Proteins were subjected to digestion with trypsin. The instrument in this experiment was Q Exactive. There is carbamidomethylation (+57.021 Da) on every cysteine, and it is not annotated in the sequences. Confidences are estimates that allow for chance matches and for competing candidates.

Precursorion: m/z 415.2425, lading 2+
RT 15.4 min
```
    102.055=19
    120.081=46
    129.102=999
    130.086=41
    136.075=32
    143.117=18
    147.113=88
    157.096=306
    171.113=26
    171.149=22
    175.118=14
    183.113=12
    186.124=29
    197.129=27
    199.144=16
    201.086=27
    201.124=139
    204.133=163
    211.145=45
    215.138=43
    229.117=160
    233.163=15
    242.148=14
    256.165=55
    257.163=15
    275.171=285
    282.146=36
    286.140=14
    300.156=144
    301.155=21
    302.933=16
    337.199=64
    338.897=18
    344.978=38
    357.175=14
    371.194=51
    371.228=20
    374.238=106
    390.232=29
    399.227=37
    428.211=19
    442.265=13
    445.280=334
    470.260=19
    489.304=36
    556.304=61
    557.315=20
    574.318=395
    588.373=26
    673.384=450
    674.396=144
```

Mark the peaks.
imm E at 102.055; a2 at 129.102; y1-NH3 at 130.086; AV-CO internal at 143.117; y1 at 147.113; b2 at 157.096; AV internal at 171.113; VV-CO internal at 171.149; y2-H2O at 186.124; VV internal at 199.144; EA internal at 201.086; VE-CO internal at 201.124; y2 at 204.133; VE internal at 229.117; AVA internal at 242.148; b3 at 256.165; y3 at 275.171; VEA-H2O internal at 282.146; VEA internal at 300.156; y7 2+ at 337.199; EAVA internal at 371.194; y4 at 374.238; y5 at 445.280; y6-H2O at 556.304; y6 at 574.318; y7 at 673.384

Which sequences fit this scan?
GVVEAVAGK (confidence 98%)

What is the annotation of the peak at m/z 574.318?
The ion observed at m/z 574.318 is y6. It represents the last 6 residues (EAVAGK), charge 1+.

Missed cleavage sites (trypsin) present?
Zero.

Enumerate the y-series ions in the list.
y1, y2, y3, y4, y5, y6 and y7.

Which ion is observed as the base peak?
m/z 129.102 = a2; the first 2 residues (GV), charge 1+, minus CO.